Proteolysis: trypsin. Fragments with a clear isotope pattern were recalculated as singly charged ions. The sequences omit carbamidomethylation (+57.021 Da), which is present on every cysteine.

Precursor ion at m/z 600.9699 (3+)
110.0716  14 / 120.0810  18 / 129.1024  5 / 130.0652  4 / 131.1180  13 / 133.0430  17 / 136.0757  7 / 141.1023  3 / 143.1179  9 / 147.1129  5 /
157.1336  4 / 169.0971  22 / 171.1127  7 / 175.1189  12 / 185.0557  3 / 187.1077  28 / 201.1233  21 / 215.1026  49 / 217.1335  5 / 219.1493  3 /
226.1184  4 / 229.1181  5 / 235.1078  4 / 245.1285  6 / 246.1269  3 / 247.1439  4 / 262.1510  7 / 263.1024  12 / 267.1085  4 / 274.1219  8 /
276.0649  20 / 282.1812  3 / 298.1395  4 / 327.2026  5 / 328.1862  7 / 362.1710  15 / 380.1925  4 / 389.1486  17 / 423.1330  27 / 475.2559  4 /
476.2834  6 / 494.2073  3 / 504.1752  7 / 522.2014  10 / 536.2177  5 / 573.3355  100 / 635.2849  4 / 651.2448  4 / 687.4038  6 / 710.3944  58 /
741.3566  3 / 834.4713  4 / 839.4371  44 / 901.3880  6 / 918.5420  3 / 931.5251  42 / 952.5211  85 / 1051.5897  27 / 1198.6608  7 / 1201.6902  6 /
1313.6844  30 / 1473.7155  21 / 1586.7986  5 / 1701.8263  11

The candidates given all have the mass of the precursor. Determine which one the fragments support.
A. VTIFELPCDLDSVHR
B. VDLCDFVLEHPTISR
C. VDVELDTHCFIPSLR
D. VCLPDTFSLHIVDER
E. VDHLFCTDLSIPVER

B, peptide VDLCDFVLEHPTISR.

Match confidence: near certain, 99%
Interpreted peaks:
- Imm-H, 110.0716
- Imm-F, 120.0810
- Imm-C(cam), 133.0430
- y1, 175.1189
- a2, 187.1077
- internal-IS, 201.1233
- b2, 215.1026
- internal-FV-CO, 219.1493
- internal-DL, 229.1181
- internal-DF-CO, 235.1078
- internal-LC-CO, 246.1269
- internal-FV, 247.1439
- y2, 262.1510
- internal-DF, 263.1024
- internal-EH, 267.1085
- internal-LC, 274.1219
- internal-CD, 276.0649
- b3, 328.1862
- internal-DFV, 362.1710
- internal-LEH, 380.1925
- internal-DLC, 389.1486
- internal-CDF, 423.1330
- internal-DFVL, 475.2559
- y4, 476.2834
- internal-DLCD, 504.1752
- internal-CDFV, 522.2014
- internal-LCDF, 536.2177
- y5, 573.3355
- y6, 710.3944
- y7, 839.4371
- y8, 952.5211
- y9, 1051.5897
- y10, 1198.6608
- y11, 1313.6844
- y12, 1473.7155
- y13, 1586.7986
- y14, 1701.8263